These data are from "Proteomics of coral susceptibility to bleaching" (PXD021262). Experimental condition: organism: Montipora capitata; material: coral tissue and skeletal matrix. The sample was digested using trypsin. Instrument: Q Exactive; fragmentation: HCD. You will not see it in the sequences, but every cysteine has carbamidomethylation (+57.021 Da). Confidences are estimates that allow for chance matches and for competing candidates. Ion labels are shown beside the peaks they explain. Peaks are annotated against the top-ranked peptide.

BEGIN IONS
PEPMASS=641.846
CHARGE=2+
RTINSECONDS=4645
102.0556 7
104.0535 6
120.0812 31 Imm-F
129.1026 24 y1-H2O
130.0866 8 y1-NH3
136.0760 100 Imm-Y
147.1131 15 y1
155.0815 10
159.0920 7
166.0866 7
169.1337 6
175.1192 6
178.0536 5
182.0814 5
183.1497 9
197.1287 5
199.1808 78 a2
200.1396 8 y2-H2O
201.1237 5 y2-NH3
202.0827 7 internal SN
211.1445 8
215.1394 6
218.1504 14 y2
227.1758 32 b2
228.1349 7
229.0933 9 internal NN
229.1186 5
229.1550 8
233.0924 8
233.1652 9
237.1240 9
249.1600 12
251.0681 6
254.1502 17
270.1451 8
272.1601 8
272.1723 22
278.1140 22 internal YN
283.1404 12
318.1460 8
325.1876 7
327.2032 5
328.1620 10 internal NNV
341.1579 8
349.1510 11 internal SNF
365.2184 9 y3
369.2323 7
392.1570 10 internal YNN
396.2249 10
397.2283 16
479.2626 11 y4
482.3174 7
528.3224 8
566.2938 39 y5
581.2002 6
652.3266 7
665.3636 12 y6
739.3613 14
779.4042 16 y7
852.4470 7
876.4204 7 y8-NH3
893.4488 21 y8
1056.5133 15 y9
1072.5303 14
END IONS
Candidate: LLYNNVSNFAK
Confidence in the match: very high
Next best: none close
Chemical formula: C59H91N15O17 | Monoisotopic mass: 1281.6717 Da | Cleavages seen: 9 of 10 | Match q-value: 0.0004 | Measured neutral mass: 1281.677 Da | Residues whose order the peaks leave open: none